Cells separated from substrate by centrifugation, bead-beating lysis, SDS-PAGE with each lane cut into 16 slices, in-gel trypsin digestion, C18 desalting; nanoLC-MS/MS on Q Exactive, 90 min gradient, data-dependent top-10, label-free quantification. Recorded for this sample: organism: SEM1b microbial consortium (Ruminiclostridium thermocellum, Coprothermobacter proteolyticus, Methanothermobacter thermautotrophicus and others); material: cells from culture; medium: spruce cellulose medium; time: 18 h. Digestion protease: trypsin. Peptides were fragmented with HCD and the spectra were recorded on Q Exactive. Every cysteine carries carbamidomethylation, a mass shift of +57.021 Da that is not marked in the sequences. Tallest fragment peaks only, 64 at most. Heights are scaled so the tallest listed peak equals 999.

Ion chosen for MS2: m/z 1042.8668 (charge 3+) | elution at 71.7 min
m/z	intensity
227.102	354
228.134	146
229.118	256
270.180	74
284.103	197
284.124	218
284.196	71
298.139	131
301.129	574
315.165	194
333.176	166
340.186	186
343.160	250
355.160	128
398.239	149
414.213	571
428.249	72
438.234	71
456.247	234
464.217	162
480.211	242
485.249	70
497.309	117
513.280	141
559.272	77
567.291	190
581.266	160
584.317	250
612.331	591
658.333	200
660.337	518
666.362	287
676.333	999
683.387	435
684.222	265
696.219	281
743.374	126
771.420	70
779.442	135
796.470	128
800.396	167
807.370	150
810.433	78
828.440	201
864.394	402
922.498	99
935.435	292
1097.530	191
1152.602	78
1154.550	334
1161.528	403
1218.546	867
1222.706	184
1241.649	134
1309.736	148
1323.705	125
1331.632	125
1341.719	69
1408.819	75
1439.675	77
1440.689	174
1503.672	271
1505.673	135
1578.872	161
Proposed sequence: WNLVAVITDGTAVLGLGDIGPEAGMPVM[Oxidation]EGK
Reliability: 70%
Alternatives: WNLVAVITDGTAVLGLGDIGPEAGM[Oxidation]PVMEGK (30%)
Source protein: Malic protein NAD-binding protein (Cthe_0344, A3DCA3); Location: 61-91; Species: Acetivibrio thermocellus; Precursor neutral mass: 3125.579 Da
Labelled peaks, taking the likeliest candidate: 333.176 is y3, 480.211 is y4, 676.333 is y6, 807.370 is y7, 864.394 is y8, 935.435 is y9, 1161.528 is y11, 581.266 is y11^2, 1218.546 is y12, 1331.632 is y13, 1503.672 is y15, 301.129 is b2, 414.213 is b3, 513.280 is b4, 584.317 is b5, 683.387 is b6, 796.470 is b7, 1241.649 is b12, 315.165 is y3-H2O, 612.331 is y6-CH4SO, 743.374 is y7-CH4SO, 800.396 is y8-CH4SO, 1097.530 is y11-CH4SO, 1154.550 is y12-CH4SO, 1439.675 is y15-CH4SO, 284.103 is b2-NH3, 567.291 is b5-NH3, 666.362 is b6-NH3, 779.442 is b7-NH3, 1152.602 is b11-H2O, 227.102 is PE internal, 228.134 is NL internal, 229.118 is DI internal, 270.180 is VAV internal, 284.124 is GPE internal, 284.196 is LVA internal, 298.139 is PEA internal, 343.160 is GLGD internal, 355.160 is GPEA internal, 398.239 is NLVA internal